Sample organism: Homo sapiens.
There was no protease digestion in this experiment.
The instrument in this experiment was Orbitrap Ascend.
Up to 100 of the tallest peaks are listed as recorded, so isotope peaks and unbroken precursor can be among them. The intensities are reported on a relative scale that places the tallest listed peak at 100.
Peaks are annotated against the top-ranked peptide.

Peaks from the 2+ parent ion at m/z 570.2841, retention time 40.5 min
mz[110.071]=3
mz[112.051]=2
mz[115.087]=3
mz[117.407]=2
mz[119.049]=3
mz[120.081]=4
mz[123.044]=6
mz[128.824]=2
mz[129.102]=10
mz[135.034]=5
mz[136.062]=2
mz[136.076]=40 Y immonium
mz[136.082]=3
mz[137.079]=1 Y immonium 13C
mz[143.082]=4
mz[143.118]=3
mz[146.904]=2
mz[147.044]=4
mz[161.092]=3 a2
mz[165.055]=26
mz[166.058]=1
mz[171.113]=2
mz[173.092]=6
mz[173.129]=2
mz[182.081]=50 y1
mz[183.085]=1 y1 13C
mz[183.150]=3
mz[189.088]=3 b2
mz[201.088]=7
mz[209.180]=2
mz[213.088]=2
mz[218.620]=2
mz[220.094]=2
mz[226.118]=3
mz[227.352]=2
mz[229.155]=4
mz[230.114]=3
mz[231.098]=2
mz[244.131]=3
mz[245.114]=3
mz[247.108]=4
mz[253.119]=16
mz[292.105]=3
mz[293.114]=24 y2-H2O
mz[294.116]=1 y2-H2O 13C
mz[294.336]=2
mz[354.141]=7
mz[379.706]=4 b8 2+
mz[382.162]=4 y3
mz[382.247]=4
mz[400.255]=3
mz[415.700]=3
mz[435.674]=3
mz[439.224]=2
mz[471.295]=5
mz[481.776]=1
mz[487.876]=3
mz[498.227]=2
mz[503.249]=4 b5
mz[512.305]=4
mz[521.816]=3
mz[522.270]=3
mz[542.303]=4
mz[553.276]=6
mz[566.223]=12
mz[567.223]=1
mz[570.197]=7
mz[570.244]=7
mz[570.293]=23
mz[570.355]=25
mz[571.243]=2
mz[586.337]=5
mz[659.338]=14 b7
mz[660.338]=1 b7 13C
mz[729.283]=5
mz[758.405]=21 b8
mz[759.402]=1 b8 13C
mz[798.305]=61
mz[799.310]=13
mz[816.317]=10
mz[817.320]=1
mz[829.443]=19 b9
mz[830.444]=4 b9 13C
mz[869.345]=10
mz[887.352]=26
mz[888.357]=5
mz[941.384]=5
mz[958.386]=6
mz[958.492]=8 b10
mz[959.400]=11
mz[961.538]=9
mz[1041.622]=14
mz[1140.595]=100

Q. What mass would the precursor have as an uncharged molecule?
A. In daltons, 1138.554, from (m/z − 1.00728) × 2.

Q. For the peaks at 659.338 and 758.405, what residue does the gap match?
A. The two peaks differ by 99.067; this matches valine (V), residue mass 99.068.

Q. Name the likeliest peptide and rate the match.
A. STDKAGVVAEY (prob. 99%)
Probable second peptide in the scan: HTDPDYSAAY (2+), giving y2 (253.119), b3 (354.141), b5 (566.223), b6 (729.283), b7 (816.317), b8 (887.352), b9 (958.386)